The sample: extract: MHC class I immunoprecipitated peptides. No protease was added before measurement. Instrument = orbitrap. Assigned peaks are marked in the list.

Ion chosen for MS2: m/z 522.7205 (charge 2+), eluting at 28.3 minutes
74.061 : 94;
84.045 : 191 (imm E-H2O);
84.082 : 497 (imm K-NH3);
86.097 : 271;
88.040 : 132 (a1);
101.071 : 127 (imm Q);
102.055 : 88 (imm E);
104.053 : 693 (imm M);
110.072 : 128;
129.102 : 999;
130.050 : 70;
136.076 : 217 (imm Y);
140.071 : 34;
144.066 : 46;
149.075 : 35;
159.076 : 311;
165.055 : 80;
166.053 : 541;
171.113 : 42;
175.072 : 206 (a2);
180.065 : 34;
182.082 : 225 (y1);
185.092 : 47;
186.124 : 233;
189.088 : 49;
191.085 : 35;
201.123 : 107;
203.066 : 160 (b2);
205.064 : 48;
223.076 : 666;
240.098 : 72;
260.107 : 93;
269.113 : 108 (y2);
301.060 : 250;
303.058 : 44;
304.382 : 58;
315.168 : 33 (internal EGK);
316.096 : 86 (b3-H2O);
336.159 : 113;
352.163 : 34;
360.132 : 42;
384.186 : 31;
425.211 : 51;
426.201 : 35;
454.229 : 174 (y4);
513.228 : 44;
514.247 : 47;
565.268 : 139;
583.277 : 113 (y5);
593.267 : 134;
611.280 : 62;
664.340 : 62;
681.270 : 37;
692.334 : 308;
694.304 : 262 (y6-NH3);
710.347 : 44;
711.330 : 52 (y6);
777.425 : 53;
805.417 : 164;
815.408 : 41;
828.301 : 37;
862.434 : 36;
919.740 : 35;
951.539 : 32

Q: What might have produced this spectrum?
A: DSMQEGKSY - 99%

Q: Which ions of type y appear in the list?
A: y1, y2, y4, y5 and y6.